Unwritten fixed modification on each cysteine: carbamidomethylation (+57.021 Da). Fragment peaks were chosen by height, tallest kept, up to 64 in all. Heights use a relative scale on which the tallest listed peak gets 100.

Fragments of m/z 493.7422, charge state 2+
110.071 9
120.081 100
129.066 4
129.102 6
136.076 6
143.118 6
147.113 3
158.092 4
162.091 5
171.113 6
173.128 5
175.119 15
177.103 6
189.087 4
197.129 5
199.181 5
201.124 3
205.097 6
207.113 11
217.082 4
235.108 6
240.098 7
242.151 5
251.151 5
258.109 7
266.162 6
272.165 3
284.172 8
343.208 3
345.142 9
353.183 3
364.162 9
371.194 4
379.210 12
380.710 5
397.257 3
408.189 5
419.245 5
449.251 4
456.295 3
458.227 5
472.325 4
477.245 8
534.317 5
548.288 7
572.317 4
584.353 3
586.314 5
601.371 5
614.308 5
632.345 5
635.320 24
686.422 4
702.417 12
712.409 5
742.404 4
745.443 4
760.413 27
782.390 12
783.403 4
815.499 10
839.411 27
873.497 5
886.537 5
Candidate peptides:
1) FGFSEIMR: high
Formula: C45H67N11O12S
Calculated mass: 985.4691 Da
Precursor error: +0.7 ppm
Protein match: DNA-directed RNA polymerase subunit beta (rpoB, P9WGY9)
Protein positions: 252-259
Species: Mycobacterium tuberculosis
Neutral mass: 985.470 Da
Order taken from the database: I6-M7
Assigned peaks: y1 +R at 175.119; y3 +IM at 419.245; y4 +E at 548.288; y5 +S at 635.320; y6 +F at 782.390; y7 +G at 839.411; b2 +FG at 205.097; y1-NH3 at 158.092; a2 at 177.103; imm. F at 120.081
Another precursor seems to contribute: VALTELLAR (2+, m/z 493.31): b2 at 171.113; y4 at 472.325; y5 at 601.371; y6 at 702.417; y7 at 815.499; y8 at 886.537

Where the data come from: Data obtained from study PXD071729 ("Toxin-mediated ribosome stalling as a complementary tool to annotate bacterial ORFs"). The biological source of the sample is Mycobacterium tuberculosis H37Rv. Proteolytic enzyme: trypsin. Spectrometer: Orbitrap Eclipse.